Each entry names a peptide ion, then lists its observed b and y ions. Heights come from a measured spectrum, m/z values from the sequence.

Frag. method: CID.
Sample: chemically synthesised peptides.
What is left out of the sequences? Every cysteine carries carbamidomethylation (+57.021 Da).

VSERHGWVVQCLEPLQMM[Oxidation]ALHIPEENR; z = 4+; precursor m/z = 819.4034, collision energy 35
284.809 ... 2 <b7(3+)>
289.162 ... 3 <y2>
333.670 ... 2 <b6(2+)>
360.193 ... 2 <y9(3+)>
379.196 ... 2 <y6(2+)>
409.205 ... 2 <y10(3+)>
418.204 ... 3 <y3>
426.709 ... 10 <b7(2+)>
447.725 ... 4 <y7(2+)>
472.251 ... 3 <b4>
476.243 ... 23 <b8(2+)>
484.579 ... 3 <b12(3+)>
495.571 ... 3 <y12(3+)>
504.267 ... 3 <y8(2+)>
525.778 ... 24 <b9(2+)>
527.593 ... 2 <b13(3+)>
533.266 ... 2 <y13(3+)>
539.786 ... 4 <y9(2+)>
559.944 ... 3 <b14(3+)>
565.617 ... 11 <y14(3+)>
589.807 ... 16 <b10(2+)>
597.638 ... 4 <b15(3+)>
608.631 ... 3 <y15(3+)>
609.310 ... 6 <b5>
613.303 ... 3 <y10(2+)>
640.325 ... 4 <b16(3+)>
644.300 ... 51 <y5>
646.326 ... 8 <y16(3+)>
666.332 ... 6 <b6>
669.822 ... 26 <b11(2+)>
678.824 ... 8 <y11(2+)>
684.005 ... 2 <b17(3+)>
699.669 ... 5 <y17(3+)>
726.364 ... 26 <b12(2+)>
733.017 ... 1 <b18(3+)>
742.853 ... 20 <y12(2+)>
756.696 ... 5 <b19(3+)>
757.384 ... 19 <y6>
775.378 ... 15 <y19(3+)>
790.886 ... 100 <b13(2+)>
794.390 ... 20 <b20(3+)>
799.395 ... 19 <y13(2+)>
808.401 ... 24 <y20(3+)>
839.412 ... 10 <b14(2+)>
847.921 ... 84 <y14(2+)>
852.411 ... 10 <b7>
870.427 ... 3 <y21(3+)>
877.771 ... 14 <b22(3+)>
889.434 ... 7 <y22(3+)>
894.443 ... 15 <y7>
895.954 ... 6 <b15(2+)>
910.122 ... 4 <b23(3+)>
912.443 ... 39 <y15(2+)>
935.121 ... 7 <y23(3+)>
951.480 ... 14 <b8>
959.983 ... 10 <b16(2+)>
968.985 ... 28 <y16(2+)>
987.154 ... 9 <y24(3+)>
1007.527 ... 7 <y8>
1025.504 ... 4 <b17(2+)>
1030.169 ... 9 <y25(3+)>
1034.165 ... 7 <b26(3+)>
1049.000 ... 49 <y17(2+)>
1050.548 ... 5 <b9>
1059.179 ... 6 <y26(3+)>
1078.564 ... 7 <y9>
1099.021 ... 4 <b18(2+)>
1113.029 ... 17 <y18(2+)>
1134.540 ... 3 <b19(2+)>
1162.563 ... 7 <y19(2+)>
1178.607 ... 7 <b10>
1191.082 ... 2 <b20(2+)>
1212.098 ... 2 <y20(2+)>
1259.611 ... 2 <b21(2+)>
1338.637 ... 2 <b11>
1580.764 ... 1 <b13>

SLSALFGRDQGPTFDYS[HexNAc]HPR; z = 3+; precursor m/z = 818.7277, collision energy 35
409.231 ... 1 <y3>
472.277 ... 1 <b5>
661.804 ... 2 <y9(2+)>
690.315 ... 1 <y10(2+)>
699.342 ... 2 <y4>
754.344 ... 3 <y11(2+)>
796.889 ... 2 <b15(2+)>
862.405 ... 2 <y5>
918.419 ... 7 <y14(2+)>
947.495 ... 5 <b9>
977.432 ... 2 <y6>
991.953 ... 12 <y15(2+)>
1023.476 ... 2 <b17(2+)>
1048.495 ... 5 <y16(2+)>
1075.553 ... 2 <b10>
1084.014 ... 2 <y17(2+)>
1092.006 ... 2 <b18(2+)>
1124.501 ... 1 <y7>
1127.530 ... 100 <y18(2+)>
1132.575 ... 2 <b11>
1592.770 ... 1 <b15>

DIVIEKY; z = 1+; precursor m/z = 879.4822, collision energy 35
310.176 ... 38 <y2>
328.187 ... 100 <b3>
439.219 ... 54 <y3>
441.271 ... 65 <b4>
552.303 ... 59 <y4>
570.313 ... 85 <b5>
651.371 ... 26 <y5>
698.408 ... 53 <b6>
764.455 ... 61 <y6>

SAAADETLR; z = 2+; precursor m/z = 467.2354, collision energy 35
159.076 ... 35 <b2>
175.119 ... 7 <y1>
230.114 ... 33 <b3>
288.203 ... 10 <y2>
301.151 ... 25 <b4>
352.682 ... 1 <y6(2+)>
388.201 ... 55 <y7(2+)>
389.251 ... 18 <y3>
416.178 ... 17 <b5>
423.719 ... 7 <y8(2+)>
518.293 ... 19 <y4>
545.220 ... 6 <b6>
633.320 ... 75 <y5>
646.268 ... 4 <b7>
704.357 ... 58 <y6>
759.352 ... 5 <b8>
775.394 ... 100 <y7>

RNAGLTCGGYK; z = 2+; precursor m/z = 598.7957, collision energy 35
271.151 ... 3 <b2>
292.628 ... 6 <y5(2+)>
310.176 ... 16 <y2>
342.188 ... 6 <b3>
367.198 ... 13 <y3>
399.210 ... 6 <b4>
424.219 ... 32 <y4>
444.211 ... 3 <b9(2+)>
512.294 ... 35 <b5>
525.743 ... 3 <b10(2+)>
584.250 ... 26 <y5>
613.342 ... 19 <b6>
685.297 ... 29 <y6>
773.372 ... 26 <b7>
798.381 ... 3 <y7>
830.394 ... 26 <b8>
855.403 ... 10 <y8>
887.415 ... 100 <b9>
926.440 ... 10 <y9>
1040.483 ... 23 <y10>
1050.479 ... 97 <b10>

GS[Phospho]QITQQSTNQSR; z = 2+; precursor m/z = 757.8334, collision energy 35
262.151 ... 16 <y2>
353.086 ... 2 <b3>
390.210 ... 17 <y3>
466.170 ... 9 <b4>
504.252 ... 31 <y4>
567.217 ... 2 <b5>
581.794 ... 2 <y10(2+)>
605.300 ... 31 <y5>
645.823 ... 11 <y11(2+)>
692.332 ... 100 <y6>
695.276 ... 7 <b6>
820.391 ... 67 <y7>
823.335 ... 9 <b7>
910.367 ... 2 <b8>
948.449 ... 46 <y8>
1011.414 ... 2 <b9>
1049.497 ... 86 <y9>
1125.457 ... 4 <b10>
1162.581 ... 10 <y10>
1253.516 ... 6 <b11>
1340.548 ... 2 <b12>

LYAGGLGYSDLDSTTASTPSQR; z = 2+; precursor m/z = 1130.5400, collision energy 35
390.210 ... 2 <y3>
462.235 ... 1 <b5>
487.262 ... 100 <y4>
575.319 ... 9 <b6>
588.310 ... 47 <y5>
632.340 ... 6 <b7>
675.342 ... 100 <y6>
746.379 ... 43 <y7>
795.404 ... 15 <b8>
843.384 ... 3 <y16(2+)>
847.427 ... 52 <y8>
882.436 ... 7 <b9>
899.926 ... 2 <y17(2+)>
928.437 ... 6 <y18(2+)>
948.474 ... 17 <y9>
956.948 ... 23 <y19(2+)>
992.466 ... 47 <y20(2+)>
997.463 ... 21 <b10>
1035.506 ... 64 <y10>
1073.998 ... 9 <y21(2+)>
1110.547 ... 16 <b11>
1150.533 ... 51 <y11>
1225.573 ... 39 <b12>
1263.618 ... 31 <y12>
1312.606 ... 6 <b13>
1378.645 ... 31 <y13>
1413.653 ... 16 <b14>
1465.677 ... 73 <y14>
1514.701 ... 10 <b15>
1585.738 ... 31 <b16>
1628.740 ... 17 <y15>
1672.770 ... 11 <b17>
1685.761 ... 52 <y16>
1773.818 ... 33 <b18>
1798.845 ... 5 <y17>
1855.867 ... 4 <y18>
1912.888 ... 1 <y19>
1957.903 ... 1 <b20>

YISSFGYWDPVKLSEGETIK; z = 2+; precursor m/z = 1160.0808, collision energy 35
361.245 ... 4 <y3>
451.219 ... 1 <b4>
547.309 ... 12 <y5>
598.287 ... 2 <b5>
600.845 ... 3 <y11(2+)>
655.309 ... 3 <b6>
676.351 ... 4 <y6>
763.383 ... 13 <y7>
818.372 ... 5 <b7>
822.409 ... 2 <b14(2+)>
832.930 ... 4 <y14(2+)>
861.441 ... 14 <y15(2+)>
876.467 ... 16 <y8>
934.975 ... 7 <y16(2+)>
978.491 ... 10 <y17(2+)>
979.962 ... 3 <b17(2+)>
1004.562 ... 22 <y9>
1022.007 ... 40 <y18(2+)>
1030.486 ... 4 <b18(2+)>
1078.549 ... 6 <y19(2+)>
1087.028 ... 9 <b19(2+)>
1103.631 ... 3 <y10>
1119.478 ... 31 <b9>
1200.683 ... 100 <y11>
1315.599 ... 25 <b11>
1443.694 ... 3 <b12>
1501.790 ... 29 <y13>
1556.778 ... 9 <b13>
1643.810 ... 2 <b14>
1664.853 ... 5 <y14>
1721.875 ... 11 <y15>
1772.853 ... 6 <b15>
1958.917 ... 4 <b17>

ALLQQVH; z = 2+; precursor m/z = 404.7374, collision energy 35
156.077 ... 6 <y1>
185.128 ... 39 <b2>
255.145 ... 8 <y2>
256.135 ... 2 <y4(2+)>
298.213 ... 26 <b3>
312.677 ... 74 <y5(2+)>
369.219 ... 17 <y6(2+)>
383.204 ... 29 <y3>
426.271 ... 6 <b4>
511.262 ... 30 <y4>
554.330 ... 5 <b5>
624.346 ... 100 <y5>
653.398 ... 7 <b6>

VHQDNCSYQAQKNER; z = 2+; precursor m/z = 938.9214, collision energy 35
304.162 ... 7 <y2>
365.193 ... 12 <b3>
418.204 ... 38 <y3>
480.220 ... 49 <b4>
518.762 ... 4 <y8(2+)>
546.299 ... 56 <y4>
594.263 ... 12 <b5>
674.358 ... 43 <y5>
699.315 ... 32 <y11(2+)>
745.395 ... 81 <y6>
754.294 ... 21 <b6>
756.828 ... 1 <y12(2+)>
820.858 ... 100 <y13(2+)>
841.326 ... 4 <b7>
873.454 ... 46 <y7>
889.387 ... 76 <y14(2+)>
1004.389 ... 18 <b8>
1036.517 ... 32 <y8>
1123.549 ... 38 <y9>
1132.448 ... 28 <b9>
1203.485 ... 22 <b10>
1283.580 ... 25 <y10>
1331.543 ... 51 <b11>
1397.623 ... 78 <y11>
1459.638 ... 22 <b12>
1512.650 ... 51 <y12>
1640.708 ... 28 <y13>
1702.724 ... 16 <b14>

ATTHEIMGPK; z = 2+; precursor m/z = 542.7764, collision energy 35
173.092 ... 2 <b2>
244.166 ... 3 <y2>
301.187 ... 15 <y3>
406.210 ... 57 <y7(2+)>
411.199 ... 7 <b4>
432.228 ... 10 <y4>
456.734 ... 100 <y8(2+)>
469.724 ... 2 <b9(2+)>
507.258 ... 20 <y9(2+)>
545.312 ... 1 <y5>
653.325 ... 8 <b6>
674.354 ... 44 <y6>
784.366 ... 10 <b7>
811.413 ... 31 <y7>
841.387 ... 6 <b8>
912.461 ... 23 <y8>

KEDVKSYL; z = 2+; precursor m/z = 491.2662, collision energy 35
255.650 ... 2 <y4(2+)>
258.145 ... 13 <b2>
295.165 ... 27 <y2>
344.187 ... 13 <b6(2+)>
362.697 ... 4 <y6(2+)>
373.172 ... 43 <b3>
382.197 ... 16 <y3>
425.719 ... 79 <b7(2+)>
427.219 ... 11 <y7(2+)>
472.240 ... 46 <b4>
510.292 ... 24 <y4>
600.335 ... 62 <b5>
609.361 ... 54 <y5>
687.367 ... 15 <b6>
724.388 ... 59 <y6>
850.430 ... 11 <b7>
853.430 ... 100 <y7>

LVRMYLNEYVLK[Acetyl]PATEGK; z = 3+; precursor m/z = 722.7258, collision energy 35
301.661 ... 1 <y6(2+)>
333.177 ... 3 <y3>
369.261 ... 1 <b3>
386.714 ... 4 <y7(2+)>
388.728 ... 1 <b6(2+)>
434.225 ... 3 <y4>
443.256 ... 10 <y8(2+)>
445.749 ... 2 <b7(2+)>
492.790 ... 7 <y9(2+)>
500.301 ... 4 <b4>
505.262 ... 2 <y5>
510.271 ... 3 <b8(2+)>
574.322 ... 6 <y10(2+)>
591.802 ... 21 <b9(2+)>
602.314 ... 100 <y6>
638.843 ... 3 <y11(2+)>
641.337 ... 40 <b10(2+)>
663.365 ... 2 <b5>
695.864 ... 3 <y12(2+)>
697.879 ... 31 <b11(2+)>
772.420 ... 30 <y7>
776.449 ... 3 <b6>
782.931 ... 69 <b12(2+)>
831.458 ... 4 <b13(2+)>
833.938 ... 2 <y14(2+)>
866.976 ... 4 <b14(2+)>
885.504 ... 36 <y8>
890.492 ... 2 <b7>
917.500 ... 10 <b15(2+)>
977.509 ... 1 <y16(2+)>
982.021 ... 5 <b16(2+)>
984.572 ... 11 <y9>
1010.532 ... 2 <b17(2+)>
1019.534 ... 4 <b8>
1027.043 ... 2 <y17(2+)>
1147.636 ... 3 <y10>
1182.598 ... 8 <b9>
1281.666 ... 10 <b10>
1394.750 ... 2 <b11>